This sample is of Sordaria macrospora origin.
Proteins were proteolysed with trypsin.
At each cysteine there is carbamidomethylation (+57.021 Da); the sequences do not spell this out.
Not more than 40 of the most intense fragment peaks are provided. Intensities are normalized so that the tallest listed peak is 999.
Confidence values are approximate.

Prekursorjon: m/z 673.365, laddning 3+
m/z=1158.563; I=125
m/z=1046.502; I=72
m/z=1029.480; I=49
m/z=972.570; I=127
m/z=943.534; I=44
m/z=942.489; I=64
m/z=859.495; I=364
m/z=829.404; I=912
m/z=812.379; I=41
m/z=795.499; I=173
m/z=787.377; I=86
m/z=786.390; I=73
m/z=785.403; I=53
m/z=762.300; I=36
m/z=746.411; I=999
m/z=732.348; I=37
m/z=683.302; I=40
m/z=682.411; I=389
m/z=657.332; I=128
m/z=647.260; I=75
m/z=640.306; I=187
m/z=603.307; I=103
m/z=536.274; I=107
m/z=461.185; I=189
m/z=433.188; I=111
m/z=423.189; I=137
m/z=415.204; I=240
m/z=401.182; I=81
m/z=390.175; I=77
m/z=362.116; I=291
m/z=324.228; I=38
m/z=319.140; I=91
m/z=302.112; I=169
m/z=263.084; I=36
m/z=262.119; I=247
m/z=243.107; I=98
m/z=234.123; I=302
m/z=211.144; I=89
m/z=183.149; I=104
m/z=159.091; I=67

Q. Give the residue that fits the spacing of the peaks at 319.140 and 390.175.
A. The step is 71.035; alanine (A) has residue mass 71.037 and matches it.

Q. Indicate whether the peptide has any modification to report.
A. Yes - oxidation on M16.

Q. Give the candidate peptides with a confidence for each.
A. NFGAGPLFNQILPLLM(+15.99)EK (high, 99%)

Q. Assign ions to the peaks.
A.
- internal PL-CO, 183.149
- internal PL, 211.144
- a(2), 234.123
- internal NQ, 243.107
- b(2), 262.119
- b(3)-NH3, 302.112
- b(3), 319.140
- internal ILP, 324.228
- b(4), 390.175
- y(3), 423.189
- y(4), 536.274
- b(7)-NH3, 640.306
- b(7), 657.332
- y(6)-CH4SO, 682.411
- y(6), 746.411
- b(8)-H2O, 786.390
- b(8)-NH3, 787.377
- y(7)-CH4SO, 795.499
- y(7), 859.495
- y(8), 972.570
- b(10)-NH3, 1029.480
- b(10), 1046.502

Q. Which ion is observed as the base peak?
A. Ion: y(6). m/z: 746.411. Corresponds to the last 6 residues (PLLMEK), charge 1+.

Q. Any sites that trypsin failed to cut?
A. No, none.